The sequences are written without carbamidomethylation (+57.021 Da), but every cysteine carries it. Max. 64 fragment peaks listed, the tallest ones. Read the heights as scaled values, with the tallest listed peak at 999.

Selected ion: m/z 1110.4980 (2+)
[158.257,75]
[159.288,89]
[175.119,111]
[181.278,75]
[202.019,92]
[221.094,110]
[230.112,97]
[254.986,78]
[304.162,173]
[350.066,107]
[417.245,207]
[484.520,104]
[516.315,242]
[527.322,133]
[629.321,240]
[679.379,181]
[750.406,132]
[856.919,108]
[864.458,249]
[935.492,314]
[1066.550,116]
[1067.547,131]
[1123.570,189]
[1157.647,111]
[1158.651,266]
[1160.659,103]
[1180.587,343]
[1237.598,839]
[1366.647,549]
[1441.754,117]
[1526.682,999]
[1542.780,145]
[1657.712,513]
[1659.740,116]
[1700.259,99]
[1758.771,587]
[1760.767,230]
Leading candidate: YGLQTMCEGGGMANAYVIER
Conf.: 99%
Mods: only the fixed ones; Precursor mass error: +0.2 ppm; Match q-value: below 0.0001; Protein match: Beta-ketoadipyl-CoA thiolase (pcaF1, A0A0D8FWB8); Location: 371-390; Species: Ferrimicrobium acidiphilum; Precursor neutral mass: 2218.981 Da; Order not fixed by the main ion series: Y1-G2, L3-Q4
Annotated peaks: 175.12 is y1 | 221.09 is b2 | 230.11 is int QT | 304.16 is y2 | 417.25 is y3 | 516.32 is y4 | 679.38 is y5 | 750.41 is y6 | 864.46 is y7 | 935.49 is y8 | 1066.55 is y9 | 1067.55 is y9 iso1 | 1123.57 is y10 | 1180.59 is y11 | 1237.60 is y12 | 1366.65 is y13 | 1526.68 is y14 | 1657.71 is y15 | 1758.77 is y16

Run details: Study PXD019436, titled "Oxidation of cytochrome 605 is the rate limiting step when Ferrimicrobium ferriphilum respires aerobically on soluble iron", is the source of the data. The sample was obtained from Ferrimicrobium acidiphilum DSM 19497. Recorded for this sample: strain: DSM 19497; material: cells. The digesting enzyme was trypsin. Acquired on Orbitrap Fusion with HCD.